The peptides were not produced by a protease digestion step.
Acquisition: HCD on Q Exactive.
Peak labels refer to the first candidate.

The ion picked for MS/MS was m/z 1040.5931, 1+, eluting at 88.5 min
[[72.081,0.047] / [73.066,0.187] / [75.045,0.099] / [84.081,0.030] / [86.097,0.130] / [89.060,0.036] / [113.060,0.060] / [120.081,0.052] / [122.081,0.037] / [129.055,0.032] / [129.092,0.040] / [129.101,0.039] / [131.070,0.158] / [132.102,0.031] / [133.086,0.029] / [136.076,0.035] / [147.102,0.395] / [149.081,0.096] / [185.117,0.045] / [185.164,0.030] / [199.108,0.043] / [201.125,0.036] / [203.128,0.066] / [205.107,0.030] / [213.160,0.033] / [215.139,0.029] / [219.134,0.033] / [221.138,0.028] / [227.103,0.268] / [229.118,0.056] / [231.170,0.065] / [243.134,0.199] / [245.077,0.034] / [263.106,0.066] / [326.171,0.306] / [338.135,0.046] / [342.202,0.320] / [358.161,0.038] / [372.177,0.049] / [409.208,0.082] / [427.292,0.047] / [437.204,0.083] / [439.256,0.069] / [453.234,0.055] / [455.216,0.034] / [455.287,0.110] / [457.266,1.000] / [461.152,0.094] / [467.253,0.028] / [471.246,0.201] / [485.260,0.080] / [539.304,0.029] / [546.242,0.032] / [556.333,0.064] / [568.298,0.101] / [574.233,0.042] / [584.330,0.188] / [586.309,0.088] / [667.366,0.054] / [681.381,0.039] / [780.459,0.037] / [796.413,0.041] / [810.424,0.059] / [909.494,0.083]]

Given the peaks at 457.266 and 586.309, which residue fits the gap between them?
The spacing of 129.043 matches glutamate (E), whose residue mass is 129.043.

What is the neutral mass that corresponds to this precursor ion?
Subtract 1.00728 from the m/z and multiply the result by 1: 1039.586 Da.

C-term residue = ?
It is leucine or isoleucine (L/I).

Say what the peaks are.
72.081  immonium V
86.097  immonium L/I
132.102  y1
199.108  int EP-CO
201.125  int EV-CO
213.160  y2-H2O
215.139  a2
227.103  int EP
229.118  int EV
231.170  y2
243.134  b2
326.171  int PEV
342.202  b3
427.292  a4
439.256  y4-H2O
455.216  int EPEV
455.287  b4
457.266  y4
471.246  int EVIE
556.333  a5
568.298  y5-H2O
584.330  b5
586.309  y5
681.381  b6
810.424  b7
909.494  b8

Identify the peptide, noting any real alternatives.
LEVIEPEVL
Conf.: very likely, 90%
Close rivals: none found

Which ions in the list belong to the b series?
b2, b3, b4, b5, b6, b7 and b8.

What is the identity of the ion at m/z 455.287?
Peak at m/z 455.287, assigned b4: the first 4 residues (LEVI), charge 1+.

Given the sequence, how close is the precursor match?
The deviation from the calculated m/z of 1040.5874 is +5.5 ppm.